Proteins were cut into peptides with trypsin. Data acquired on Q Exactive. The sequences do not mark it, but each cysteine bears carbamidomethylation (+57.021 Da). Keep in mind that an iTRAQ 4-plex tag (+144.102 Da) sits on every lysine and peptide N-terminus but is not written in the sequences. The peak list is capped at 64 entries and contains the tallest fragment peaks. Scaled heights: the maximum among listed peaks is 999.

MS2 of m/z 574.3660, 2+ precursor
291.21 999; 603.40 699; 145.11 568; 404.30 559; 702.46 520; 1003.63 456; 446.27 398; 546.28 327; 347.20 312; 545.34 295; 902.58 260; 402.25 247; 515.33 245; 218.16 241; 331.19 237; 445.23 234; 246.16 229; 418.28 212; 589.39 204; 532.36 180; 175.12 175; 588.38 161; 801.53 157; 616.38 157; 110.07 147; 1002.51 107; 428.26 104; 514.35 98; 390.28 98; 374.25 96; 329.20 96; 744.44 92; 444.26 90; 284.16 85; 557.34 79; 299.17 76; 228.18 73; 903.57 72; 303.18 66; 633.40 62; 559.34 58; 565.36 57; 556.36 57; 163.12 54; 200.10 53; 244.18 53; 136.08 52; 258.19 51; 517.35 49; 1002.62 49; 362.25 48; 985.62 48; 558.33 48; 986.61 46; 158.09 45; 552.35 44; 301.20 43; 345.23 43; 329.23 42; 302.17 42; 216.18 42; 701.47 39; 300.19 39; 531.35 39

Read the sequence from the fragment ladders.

The precursor at m/z 574.3660 with charge 2+ has a neutral mass of 1146.717 Da.

y ions, from the C-terminus, starting at water plus a proton (19.018):
y1 291.21: +272.19 = K(+144.10)
y2 404.30: +113.09 = L/I
y3 532.36: +128.06 = Q
y4 603.40: +71.04 = A
y5 702.46: +99.06 = V
y6 801.53: +99.07 = V
y7 902.58: +101.05 = T
Step from the last y ion to MH+: 245.14 = T with the terminal +144.10

The b ladder begins at 1.007 (a proton) and is read from the N-terminus:
b1 246.16: +245.15 = T with the terminal +144.10
b2 347.20: +101.04 = T
b3 446.27: +99.07 = V
b4 545.34: +99.07 = V
b5 616.38: +71.04 = A
b6 744.44: +128.06 = Q
Subtract the last b ion from the whole peptide (MH+, less water): 385.27 = a gap that may be K(+144.10) + L/I (this step gives no order)

Spectrum assigned to TTVVAQLK (calc. 1146.722 Da). Caveat: nothing in these steps tells L from I.

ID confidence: almost certain, 99%
Fragment ions: 291.21 y1 | 404.30 y2 | 532.36 y3 | 603.40 y4 | 702.46 y5 | 801.53 y6 | 902.58 y7 | 246.16 b1 | 347.20 b2 | 446.27 b3 | 545.34 b4 | 616.38 b5 | 744.44 b6 | 514.35 y3-H2O | 515.33 y3-NH3 | 329.20 b2-H2O | 428.26 b3-H2O | 218.16 a1 | 418.28 a3 | 517.35 a4 | 588.38 a5 | 565.36 precursor-H2O++ | 200.10 AQ internal | 299.17 VAQ internal | 300.19 TVV internal | 145.11 cleaved tag